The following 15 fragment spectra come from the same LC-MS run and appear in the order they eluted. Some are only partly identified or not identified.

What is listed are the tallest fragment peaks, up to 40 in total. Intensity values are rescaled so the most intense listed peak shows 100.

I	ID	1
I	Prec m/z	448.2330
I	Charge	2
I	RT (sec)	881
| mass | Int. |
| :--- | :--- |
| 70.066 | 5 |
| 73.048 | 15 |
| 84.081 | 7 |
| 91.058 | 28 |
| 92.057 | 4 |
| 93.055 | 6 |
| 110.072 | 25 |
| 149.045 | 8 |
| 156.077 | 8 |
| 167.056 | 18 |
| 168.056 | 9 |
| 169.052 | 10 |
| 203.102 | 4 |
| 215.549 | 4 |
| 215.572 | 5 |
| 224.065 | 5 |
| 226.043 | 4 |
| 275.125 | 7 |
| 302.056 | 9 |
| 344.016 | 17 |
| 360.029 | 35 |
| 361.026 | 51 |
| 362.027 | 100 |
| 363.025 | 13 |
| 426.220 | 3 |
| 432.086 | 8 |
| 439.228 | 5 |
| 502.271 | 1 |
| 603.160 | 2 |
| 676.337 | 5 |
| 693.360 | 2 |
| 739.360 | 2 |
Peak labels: y6 (693.360) | b2 (203.102) | y4-NH3 (502.271) | y6-NH3 (676.337) | precursor-H2O++ (439.228)
Leading candidate: TTSSSTRR 0.60 / something unlisted 0.40

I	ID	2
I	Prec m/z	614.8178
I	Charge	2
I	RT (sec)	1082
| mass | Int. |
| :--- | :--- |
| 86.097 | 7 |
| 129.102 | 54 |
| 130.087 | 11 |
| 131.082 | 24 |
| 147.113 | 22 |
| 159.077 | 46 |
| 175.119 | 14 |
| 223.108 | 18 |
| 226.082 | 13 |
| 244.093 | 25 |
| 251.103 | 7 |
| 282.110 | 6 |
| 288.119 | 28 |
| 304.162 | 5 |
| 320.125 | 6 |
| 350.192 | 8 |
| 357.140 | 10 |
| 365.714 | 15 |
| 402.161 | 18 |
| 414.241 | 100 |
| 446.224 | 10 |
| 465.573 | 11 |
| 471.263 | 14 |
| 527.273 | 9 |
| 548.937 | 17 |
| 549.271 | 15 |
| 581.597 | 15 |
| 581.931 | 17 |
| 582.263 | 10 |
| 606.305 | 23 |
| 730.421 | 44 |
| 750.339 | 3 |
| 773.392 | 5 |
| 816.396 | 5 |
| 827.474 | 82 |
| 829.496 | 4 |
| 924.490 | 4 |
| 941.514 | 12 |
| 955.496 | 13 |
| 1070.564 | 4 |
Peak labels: y1 (147.113) | y7 (730.421) | y7++ (365.714) | y8 (827.474) | y8++ (414.241) | y9 (941.514) | y9++ (471.263) | y10 (1070.564) | b2 (159.077) | b3 (288.119) | b4 (402.161) | y1-H2O (129.102) | y1-NH3 (130.087) | y9-NH3 (924.490) | y10-NH3++ (527.273) | a2 (131.082) | precursor-NH3++ (606.305) | EN-H2O internal (226.082) | EN internal (244.093)
Leading candidate: SAENPPSGSVRK 0.90
Matched intensity: 73% | Bonds covered: 5 of 11 | Stretches of unproven order: S1-A2, P6-R11

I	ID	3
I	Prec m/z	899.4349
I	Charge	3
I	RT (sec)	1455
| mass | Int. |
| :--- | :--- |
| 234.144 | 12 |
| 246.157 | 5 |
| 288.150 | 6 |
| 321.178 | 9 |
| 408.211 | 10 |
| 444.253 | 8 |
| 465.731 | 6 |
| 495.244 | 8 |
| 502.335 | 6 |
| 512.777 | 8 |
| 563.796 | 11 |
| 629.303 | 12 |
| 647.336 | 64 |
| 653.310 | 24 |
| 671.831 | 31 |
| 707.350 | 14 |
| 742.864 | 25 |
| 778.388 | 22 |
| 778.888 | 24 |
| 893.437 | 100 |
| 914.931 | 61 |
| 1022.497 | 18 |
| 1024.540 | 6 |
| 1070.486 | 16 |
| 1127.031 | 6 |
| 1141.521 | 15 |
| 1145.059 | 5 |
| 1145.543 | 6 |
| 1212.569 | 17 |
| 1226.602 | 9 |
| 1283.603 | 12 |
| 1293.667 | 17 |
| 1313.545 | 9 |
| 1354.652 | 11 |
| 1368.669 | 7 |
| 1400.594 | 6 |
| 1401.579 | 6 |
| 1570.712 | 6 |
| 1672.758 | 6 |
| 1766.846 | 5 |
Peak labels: y2 (234.144) | y3 (321.178) | y4 (408.211) | y5 (495.244) | y7 (653.310) | y11 (1070.486) | y12 (1141.521) | y13 (1212.569) | y14 (1283.603) | y15 (1354.652) | y17 (1570.712) | y19 (1766.846) | y24++ (1127.031) | b2 (288.150) | b3 (444.253) | b8++ (465.731) | b10++ (563.796) | b12++ (671.831) | b13++ (707.350) | b14++ (742.864) | b15++ (778.388) | b18++ (914.931) | b20++ (1022.497) | b23++ (1145.059) | precursor-H2O+++ (893.437) | b15++ M+1 (778.888)
Leading candidate: RMRPSSNTPVSEAAAASDSKGTSSSSK 0.99
Matched intensity: 74% | Bonds covered: 15 of 26 | Stretches of unproven order: R1-M2, P4-T8, P9-V10, S11-E12, S17-D18, S19-K20, G21-T22, S26-K27

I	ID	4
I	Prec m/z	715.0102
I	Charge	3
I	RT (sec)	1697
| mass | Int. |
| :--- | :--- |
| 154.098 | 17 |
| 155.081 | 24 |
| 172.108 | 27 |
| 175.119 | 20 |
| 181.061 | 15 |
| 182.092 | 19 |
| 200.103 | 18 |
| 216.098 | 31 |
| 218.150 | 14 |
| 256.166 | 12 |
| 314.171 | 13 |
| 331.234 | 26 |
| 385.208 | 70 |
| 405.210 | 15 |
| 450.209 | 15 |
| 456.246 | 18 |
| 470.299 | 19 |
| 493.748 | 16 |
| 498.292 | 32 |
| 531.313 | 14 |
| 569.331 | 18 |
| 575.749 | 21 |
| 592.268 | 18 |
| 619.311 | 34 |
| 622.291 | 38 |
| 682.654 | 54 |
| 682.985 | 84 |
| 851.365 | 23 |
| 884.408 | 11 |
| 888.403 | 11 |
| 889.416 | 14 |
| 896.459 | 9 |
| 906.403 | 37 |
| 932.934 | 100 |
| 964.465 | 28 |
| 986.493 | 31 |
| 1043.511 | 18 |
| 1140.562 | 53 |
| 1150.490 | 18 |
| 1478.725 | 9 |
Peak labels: y4 (405.210) | y10 (986.493) | y10++ (493.748) | y11 (1043.511) | y12 (1140.562) | y13++ (619.311) | y16 (1478.725) | y20++ (964.465) | b2 (216.098) | b9 (906.403) | b9-H2O (888.403) | PNHT internal (450.209)
Leading candidate: SQPNHTPSGPPGPSSNPVSNGK 0.90
Matched intensity: 28% | Bonds covered: 7 of 21 | Stretches of unproven order: S1-Q2, P3-T6, P7-G9, P13-V18, S19-K22

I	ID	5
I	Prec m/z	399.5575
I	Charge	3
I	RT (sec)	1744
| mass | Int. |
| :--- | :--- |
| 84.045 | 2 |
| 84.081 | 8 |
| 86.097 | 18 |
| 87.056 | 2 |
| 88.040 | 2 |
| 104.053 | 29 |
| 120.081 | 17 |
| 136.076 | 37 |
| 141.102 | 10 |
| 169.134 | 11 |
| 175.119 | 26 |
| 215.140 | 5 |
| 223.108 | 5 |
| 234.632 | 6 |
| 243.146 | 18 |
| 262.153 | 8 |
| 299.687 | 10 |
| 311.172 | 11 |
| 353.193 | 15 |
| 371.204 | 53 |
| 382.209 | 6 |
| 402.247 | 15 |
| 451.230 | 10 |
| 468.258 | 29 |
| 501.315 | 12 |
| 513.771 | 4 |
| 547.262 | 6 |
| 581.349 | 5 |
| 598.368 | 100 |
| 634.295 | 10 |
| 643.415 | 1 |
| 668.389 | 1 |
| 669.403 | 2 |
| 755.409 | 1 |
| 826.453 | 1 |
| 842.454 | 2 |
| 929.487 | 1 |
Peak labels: y1 (175.119) | y3 (402.247) | y4 (501.315) | y5 (598.368) | y5++ (299.687) | b2 (243.146) | b3 (371.204) | b4 (468.258) | b4++ (234.632) | b3-H2O (353.193) | b4-NH3 (451.230) | a1 (87.056) | PVN internal (311.172) | imm Q-NH3 (84.045) | imm K-NH3 (84.081) | imm L/I (86.097) | imm M (104.053)
Leading candidate: NKQPMPVNIR 0.99
Matched intensity: 73% | Bonds covered: 7 of 9 | Stretches of unproven order: N1-K2, N8-I9

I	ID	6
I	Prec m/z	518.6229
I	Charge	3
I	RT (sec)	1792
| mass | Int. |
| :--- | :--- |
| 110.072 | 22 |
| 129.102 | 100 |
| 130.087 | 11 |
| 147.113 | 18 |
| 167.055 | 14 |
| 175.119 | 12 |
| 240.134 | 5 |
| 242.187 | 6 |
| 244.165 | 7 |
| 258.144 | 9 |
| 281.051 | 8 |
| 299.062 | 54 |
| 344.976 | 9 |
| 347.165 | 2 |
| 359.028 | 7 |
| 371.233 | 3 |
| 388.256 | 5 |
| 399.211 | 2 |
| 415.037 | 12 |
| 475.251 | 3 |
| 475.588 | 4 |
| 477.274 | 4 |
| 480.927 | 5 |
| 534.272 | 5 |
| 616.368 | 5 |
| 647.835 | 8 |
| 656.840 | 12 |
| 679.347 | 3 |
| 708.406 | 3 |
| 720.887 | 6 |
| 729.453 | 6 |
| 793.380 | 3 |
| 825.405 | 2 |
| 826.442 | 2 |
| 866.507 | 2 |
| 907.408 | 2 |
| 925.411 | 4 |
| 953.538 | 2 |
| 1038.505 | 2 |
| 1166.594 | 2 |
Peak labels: y1 (147.113) | y3 (388.256) | y4++ (244.165) | y5 (616.368) | y6 (729.453) | y7 (866.507) | y8 (953.538) | y8++ (477.274) | y11++ (656.840) | y12++ (720.887) | y12+++ (480.927) | b2 (242.187) | b3 (371.233) | b7 (825.405) | b9++ (534.272) | b10 (1166.594) | y1-H2O (129.102) | y1-NH3 (130.087) | y2-NH3 (258.144) | y11-H2O++ (647.835) | imm H (110.072)
Leading candidate: LKETESHLEVLQK 0.99
Matched intensity: 61% | Bonds covered: 10 of 12 | Stretches of unproven order: T4-E5, L11-Q12

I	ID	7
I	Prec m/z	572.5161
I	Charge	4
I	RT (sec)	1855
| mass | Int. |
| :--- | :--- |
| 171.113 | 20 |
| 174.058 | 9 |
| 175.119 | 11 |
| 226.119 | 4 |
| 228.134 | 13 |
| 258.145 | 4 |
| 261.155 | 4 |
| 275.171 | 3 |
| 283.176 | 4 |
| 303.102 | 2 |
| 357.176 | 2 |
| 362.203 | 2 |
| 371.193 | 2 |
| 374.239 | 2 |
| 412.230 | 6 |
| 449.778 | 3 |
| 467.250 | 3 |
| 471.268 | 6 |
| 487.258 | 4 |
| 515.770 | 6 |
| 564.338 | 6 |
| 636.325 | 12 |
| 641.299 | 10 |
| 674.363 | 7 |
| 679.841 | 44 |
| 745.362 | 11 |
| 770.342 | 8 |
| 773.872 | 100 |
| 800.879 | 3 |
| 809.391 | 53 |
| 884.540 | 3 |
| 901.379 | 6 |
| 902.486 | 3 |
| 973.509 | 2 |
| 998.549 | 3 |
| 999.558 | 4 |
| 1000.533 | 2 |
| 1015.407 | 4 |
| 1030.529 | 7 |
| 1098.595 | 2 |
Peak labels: y2 (275.171) | y3 (412.230) | y5 (641.299) | y6 (770.342) | y7 (901.379) | b1 (174.058) | b2 (303.102) | y2-NH3 (258.145)
Leading candidate: (ac)-MESKDQGVKNLNMENDHQK 0.90
Matched intensity: 12% | Bonds covered: 7 of 18 | Stretches of unproven order: S3-N12, N15-D16, Q18-K19

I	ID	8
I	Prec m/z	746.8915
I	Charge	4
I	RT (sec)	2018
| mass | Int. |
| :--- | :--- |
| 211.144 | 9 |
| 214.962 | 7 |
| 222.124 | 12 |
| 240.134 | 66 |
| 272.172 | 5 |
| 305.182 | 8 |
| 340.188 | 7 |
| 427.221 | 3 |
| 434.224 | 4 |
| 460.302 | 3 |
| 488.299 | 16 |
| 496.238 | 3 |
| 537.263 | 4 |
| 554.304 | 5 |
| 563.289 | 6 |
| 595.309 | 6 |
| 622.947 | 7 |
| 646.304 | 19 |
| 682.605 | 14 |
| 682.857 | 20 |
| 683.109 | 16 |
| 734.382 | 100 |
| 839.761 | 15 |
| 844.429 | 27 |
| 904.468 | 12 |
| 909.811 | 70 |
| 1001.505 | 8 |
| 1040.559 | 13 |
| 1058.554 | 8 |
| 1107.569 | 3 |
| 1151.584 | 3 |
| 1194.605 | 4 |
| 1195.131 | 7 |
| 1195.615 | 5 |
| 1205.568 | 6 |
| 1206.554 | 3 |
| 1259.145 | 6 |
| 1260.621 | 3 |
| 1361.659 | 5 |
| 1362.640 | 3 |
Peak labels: y3 (305.182) | y4 (434.224) | y6 (646.304) | y11 (1205.568) | y13 (1361.659) | y16++ (844.429) | y16+++ (563.289) | y19++ (1001.505) | y21++ (1107.569) | y23++ (1194.605) | y24++ (1259.145) | y24+++ (839.761) | y26+++ (909.811) | y26++++ (682.605) | y10-NH3++ (537.263) | b2-H2O (240.134) | b8-NH3++ (427.221) | PI internal (211.144) | PIE internal (340.188) | y26++++ M+1 (682.857) | y26++++ M+2 (683.109)
Leading candidate: EKPIESSVIKADPTKGVDQTSKPDETGK 0.90
Matched intensity: 59% | Bonds covered: 11 of 27 | Stretches of unproven order: E1-K2, P3-I4, V8-I9, K10-D12, P13-K15, G16-V17, D18-K22, P23-D24, T26-K28

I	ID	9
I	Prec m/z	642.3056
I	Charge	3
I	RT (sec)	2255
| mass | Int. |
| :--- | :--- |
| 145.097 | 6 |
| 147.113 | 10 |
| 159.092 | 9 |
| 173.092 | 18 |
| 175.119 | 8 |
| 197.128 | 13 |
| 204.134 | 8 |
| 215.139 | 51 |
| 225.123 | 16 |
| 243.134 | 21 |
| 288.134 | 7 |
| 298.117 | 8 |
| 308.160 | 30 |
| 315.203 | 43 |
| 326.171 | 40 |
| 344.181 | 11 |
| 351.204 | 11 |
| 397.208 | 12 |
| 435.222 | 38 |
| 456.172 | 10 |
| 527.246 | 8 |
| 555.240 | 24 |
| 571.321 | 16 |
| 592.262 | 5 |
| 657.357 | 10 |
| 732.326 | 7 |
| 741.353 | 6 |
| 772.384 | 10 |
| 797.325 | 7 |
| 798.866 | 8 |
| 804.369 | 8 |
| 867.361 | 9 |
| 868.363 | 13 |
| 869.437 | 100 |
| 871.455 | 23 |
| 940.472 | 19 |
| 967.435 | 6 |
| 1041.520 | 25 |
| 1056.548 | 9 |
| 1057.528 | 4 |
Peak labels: y1 (147.113) | y2 (204.134) | y12++ (741.353) | y13++ (798.866) | a2 (173.092) | imm W (159.092)
Leading candidate: AEKDSERDELYAQWGK 0.90
Matched intensity: 9% | Bonds covered: 4 of 15 | Stretches of unproven order: A1-K3, S5-W14
Likely co-fragmented peptide: ELTAPDENVPAK [z=2] - b2 (243.134) | y3 (315.203) | b3 (344.181) | y6 (657.357) | y7 (772.384) | y8 (869.437) | y9 (940.472) | y10 (1041.520)

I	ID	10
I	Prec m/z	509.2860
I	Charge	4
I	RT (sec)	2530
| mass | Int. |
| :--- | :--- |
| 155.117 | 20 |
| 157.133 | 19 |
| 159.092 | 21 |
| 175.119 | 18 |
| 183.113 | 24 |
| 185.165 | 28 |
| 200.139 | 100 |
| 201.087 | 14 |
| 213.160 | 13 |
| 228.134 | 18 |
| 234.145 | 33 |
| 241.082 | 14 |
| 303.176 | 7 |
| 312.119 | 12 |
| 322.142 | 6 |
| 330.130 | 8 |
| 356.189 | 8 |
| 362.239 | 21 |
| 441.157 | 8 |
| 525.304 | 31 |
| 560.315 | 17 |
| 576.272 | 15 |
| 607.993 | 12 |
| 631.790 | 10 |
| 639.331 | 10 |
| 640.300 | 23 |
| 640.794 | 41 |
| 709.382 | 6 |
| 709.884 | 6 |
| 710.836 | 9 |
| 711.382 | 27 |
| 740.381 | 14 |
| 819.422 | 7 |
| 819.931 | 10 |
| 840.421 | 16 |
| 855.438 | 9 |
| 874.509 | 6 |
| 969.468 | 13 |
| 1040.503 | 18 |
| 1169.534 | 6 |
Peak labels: y1 (175.119) | y5 (639.331) | y6 (740.381) | y12++ (709.382) | y14++ (819.422) | y16+++ (607.993) | b2 (213.160) | b8 (874.509) | a2 (185.165) | y12++ M+1 (709.884) | y14++ M+1 (819.931)
Leading candidate: VLALGYKELGHLTHQQAR 0.90
Matched intensity: 19% | Bonds covered: 7 of 17 | Stretches of unproven order: V1-L2, A3-L4, G5-Y6, K7-E8, L9-L12, H14-A17

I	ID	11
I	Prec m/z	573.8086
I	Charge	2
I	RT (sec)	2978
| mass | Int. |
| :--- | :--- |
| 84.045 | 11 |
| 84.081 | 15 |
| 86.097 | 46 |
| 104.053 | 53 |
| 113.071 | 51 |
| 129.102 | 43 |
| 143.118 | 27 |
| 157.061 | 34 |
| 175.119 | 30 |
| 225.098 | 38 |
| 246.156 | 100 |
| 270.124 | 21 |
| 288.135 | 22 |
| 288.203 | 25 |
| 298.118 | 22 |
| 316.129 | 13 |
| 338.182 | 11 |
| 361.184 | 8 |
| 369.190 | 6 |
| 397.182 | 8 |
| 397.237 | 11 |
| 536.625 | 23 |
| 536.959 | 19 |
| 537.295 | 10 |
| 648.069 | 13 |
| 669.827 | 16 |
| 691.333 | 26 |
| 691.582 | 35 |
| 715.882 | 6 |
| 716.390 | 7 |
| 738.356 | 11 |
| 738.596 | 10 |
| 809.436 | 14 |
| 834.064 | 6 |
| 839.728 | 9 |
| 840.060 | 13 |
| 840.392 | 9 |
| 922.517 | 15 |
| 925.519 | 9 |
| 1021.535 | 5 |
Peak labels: y1 (175.119) | y7 (809.436) | y8 (922.517) | b2 (225.098) | b3 (338.182) | imm L/I (86.097) | imm M (104.053)
Leading candidate: SHLALAMFTR 0.90
Matched intensity: 24% | Bonds covered: 3 of 9 | Stretches of unproven order: S1-H2, A4-T9

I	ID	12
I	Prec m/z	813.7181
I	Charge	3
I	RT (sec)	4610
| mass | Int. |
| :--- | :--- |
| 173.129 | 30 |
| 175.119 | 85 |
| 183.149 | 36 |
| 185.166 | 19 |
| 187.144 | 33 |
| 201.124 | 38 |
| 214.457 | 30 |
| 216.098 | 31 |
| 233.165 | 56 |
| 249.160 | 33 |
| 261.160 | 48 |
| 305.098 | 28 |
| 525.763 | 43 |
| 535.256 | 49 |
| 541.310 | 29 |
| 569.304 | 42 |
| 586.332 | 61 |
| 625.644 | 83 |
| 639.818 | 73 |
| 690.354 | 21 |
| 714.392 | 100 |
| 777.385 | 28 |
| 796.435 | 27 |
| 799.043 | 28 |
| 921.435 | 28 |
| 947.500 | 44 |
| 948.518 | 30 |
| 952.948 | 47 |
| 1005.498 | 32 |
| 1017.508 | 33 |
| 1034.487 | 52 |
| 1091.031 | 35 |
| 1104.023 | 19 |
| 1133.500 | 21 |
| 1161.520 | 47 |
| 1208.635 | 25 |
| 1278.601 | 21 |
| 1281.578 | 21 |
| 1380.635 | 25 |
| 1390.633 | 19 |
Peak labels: y1 (175.119) | y9++ (525.763) | y11++ (639.818) | b2 (216.098) | b10 (1161.520) | b16++ (952.948) | y19-NH3++ (1104.023)
Leading candidate: TNSFDVPREDLDRLMDACVSR 0.90
Matched intensity: 22% | Bonds covered: 5 of 20 | Stretches of unproven order: T1-N2, S3-D10, L11-D12, R13-D16, A17-S20

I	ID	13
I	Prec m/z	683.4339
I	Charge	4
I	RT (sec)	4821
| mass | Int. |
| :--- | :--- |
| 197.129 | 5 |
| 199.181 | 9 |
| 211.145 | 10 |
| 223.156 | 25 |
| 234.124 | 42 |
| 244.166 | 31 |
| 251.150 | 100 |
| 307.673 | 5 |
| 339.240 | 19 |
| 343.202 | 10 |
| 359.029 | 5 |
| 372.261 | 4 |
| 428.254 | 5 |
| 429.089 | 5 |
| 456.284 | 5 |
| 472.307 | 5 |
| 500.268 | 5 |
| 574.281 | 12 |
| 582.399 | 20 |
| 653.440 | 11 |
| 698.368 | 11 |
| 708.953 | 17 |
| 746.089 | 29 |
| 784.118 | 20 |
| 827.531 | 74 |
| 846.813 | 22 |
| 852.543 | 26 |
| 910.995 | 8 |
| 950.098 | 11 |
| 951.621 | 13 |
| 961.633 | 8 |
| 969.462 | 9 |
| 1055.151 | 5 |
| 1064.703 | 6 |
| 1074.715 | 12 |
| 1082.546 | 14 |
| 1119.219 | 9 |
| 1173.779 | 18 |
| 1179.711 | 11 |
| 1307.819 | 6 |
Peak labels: y2 (244.166) | y3 (372.261) | y5 (582.399) | y6 (653.440) | y8 (852.543) | y10 (1064.703) | y11 (1179.711) | y12 (1307.819) | y23+++ (827.531) | b2 (251.150) | a2 (223.156) | PL internal (211.145) | PLK internal (339.240) | VKD internal (343.202) | IVKD internal (456.284)
Leading candidate: IHPLVRLPLATIVKDLVAQAPLKPK 0.90
Matched intensity: 54% | Bonds covered: 9 of 24 | Stretches of unproven order: I1-H2, P3-V13, L16-V17, A18-Q19, P21-L22, P24-K25

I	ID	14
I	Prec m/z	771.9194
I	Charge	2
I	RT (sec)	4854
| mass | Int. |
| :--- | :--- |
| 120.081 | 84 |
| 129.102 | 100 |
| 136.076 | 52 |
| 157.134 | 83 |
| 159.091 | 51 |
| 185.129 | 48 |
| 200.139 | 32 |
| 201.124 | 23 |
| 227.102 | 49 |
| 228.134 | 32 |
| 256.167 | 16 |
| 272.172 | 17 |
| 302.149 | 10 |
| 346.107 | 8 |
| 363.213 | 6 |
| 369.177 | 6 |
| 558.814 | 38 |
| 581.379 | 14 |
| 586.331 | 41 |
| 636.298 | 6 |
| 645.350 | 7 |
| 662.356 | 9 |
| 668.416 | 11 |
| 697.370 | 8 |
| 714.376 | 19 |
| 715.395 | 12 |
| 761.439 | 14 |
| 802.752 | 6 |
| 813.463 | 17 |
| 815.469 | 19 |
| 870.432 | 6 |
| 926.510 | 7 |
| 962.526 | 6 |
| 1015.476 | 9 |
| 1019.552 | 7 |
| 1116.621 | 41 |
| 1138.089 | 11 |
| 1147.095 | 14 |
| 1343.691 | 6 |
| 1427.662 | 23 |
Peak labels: y2 (272.172) | y5 (581.379) | y6 (668.416) | y7 (815.469) | y10 (1116.621) | y10++ (558.814) | b2 (201.124) | PGF internal (302.149) | imm F (120.081)
Leading candidate: SLPEPGFFSPVIPR 0.99
Matched intensity: 27% | Bonds covered: 6 of 13 | Stretches of unproven order: S1-L2, P3-E4, P5-F7, P10-I12, P13-R14

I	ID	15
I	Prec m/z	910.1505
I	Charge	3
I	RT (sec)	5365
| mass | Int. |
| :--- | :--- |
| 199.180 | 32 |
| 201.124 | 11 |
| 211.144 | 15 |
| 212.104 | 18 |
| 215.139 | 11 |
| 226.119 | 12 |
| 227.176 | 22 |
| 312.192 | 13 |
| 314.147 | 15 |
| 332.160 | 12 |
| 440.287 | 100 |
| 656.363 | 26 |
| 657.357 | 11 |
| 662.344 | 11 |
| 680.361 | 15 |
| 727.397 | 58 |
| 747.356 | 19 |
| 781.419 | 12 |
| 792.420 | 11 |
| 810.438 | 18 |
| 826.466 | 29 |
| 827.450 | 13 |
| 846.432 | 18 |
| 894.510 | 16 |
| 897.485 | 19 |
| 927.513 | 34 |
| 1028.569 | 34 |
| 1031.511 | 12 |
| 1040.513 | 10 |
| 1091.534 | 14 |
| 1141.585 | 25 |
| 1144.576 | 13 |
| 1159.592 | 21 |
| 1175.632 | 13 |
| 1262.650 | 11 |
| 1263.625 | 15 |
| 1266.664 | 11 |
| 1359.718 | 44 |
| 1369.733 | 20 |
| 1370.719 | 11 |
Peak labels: y4 (440.287) | y6 (656.363) | y7 (727.397) | y8 (826.466) | y9 (927.513) | y10 (1028.569) | y11 (1175.632) | y12 (1262.650) | y13 (1359.718) | y13++ (680.361) | b2 (227.176) | b8 (810.438) | b11 (1159.592) | b13 (1369.733) | y16-NH3++ (827.450) | b8-H2O (792.420) | b11-H2O (1141.585) | a2 (199.180) | TV internal (201.124) | PL internal (211.144) | AGP internal (226.119) | TPL internal (312.192) | PSF-H2O internal (314.147) | PSF internal (332.160)
Leading candidate: LLEAGPTQFTTPLPSFTTVASEPPVK 0.90
Matched intensity: 73% | Bonds covered: 12 of 25 | Stretches of unproven order: E3-Q8, F9-T11, P12-L13, S21-E22, P23-K26

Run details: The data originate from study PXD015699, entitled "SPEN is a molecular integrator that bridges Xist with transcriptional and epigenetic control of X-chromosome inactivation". Organism of origin: Mus musculus. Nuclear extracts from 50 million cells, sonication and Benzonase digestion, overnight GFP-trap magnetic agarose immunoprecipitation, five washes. Experimental condition: material: nuclear extract; extract: GFP-trap immunoprecipitate. Protease for the digest: trypsin. Instrument: Q Exactive HF-X, HCD.